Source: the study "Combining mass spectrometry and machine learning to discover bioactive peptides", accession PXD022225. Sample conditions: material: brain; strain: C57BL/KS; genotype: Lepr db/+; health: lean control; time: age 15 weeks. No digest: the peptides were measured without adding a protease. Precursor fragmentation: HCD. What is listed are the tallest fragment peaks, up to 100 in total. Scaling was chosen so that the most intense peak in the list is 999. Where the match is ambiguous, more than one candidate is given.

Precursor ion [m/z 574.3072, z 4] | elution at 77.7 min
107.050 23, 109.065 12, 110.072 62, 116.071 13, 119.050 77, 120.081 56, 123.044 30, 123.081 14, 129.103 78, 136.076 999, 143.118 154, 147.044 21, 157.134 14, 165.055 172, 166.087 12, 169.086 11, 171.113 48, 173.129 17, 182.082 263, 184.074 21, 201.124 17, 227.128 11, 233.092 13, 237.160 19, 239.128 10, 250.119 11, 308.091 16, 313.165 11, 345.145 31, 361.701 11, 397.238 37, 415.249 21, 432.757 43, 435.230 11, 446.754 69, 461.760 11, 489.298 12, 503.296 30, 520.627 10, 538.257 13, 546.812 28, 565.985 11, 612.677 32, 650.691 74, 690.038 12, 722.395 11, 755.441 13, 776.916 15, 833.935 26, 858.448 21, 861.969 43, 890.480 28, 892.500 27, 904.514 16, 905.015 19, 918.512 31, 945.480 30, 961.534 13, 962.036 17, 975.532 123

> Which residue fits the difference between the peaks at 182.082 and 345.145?
Measured gap 163.063 versus residue mass 163.063: a match to tyrosine (Y).

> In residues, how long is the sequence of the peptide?
Peptide length = 19 residues.

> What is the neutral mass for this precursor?
Mass (neutral) 2293.200 Da, computed as (m/z − 1.00728) × 4.

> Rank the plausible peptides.
GLLSDRLHISPDRVYINYY
P(correct): 0.99

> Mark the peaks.
136.08 [Imm-Y] | 182.08 [y1] | 143.12 [a2] | 975.53 [b17^2+] | 650.69 [b17^3+] | 446.75 [b8^2+] | 110.07 [Imm-H] | 171.11 [b2] | 861.97 [b15^2+] | 612.68 [b16^3+] | 918.51 [b16^2+] | 345.15 [y2] | 503.30 [b9^2+] | 546.81 [b10^2+] | 892.50 [b8] | 173.13 [int. LS-CO] | 201.12 [int. LS] | 755.44 [b7] | 722.40 [b13-NH3^2+] | 520.63 [b14^3+]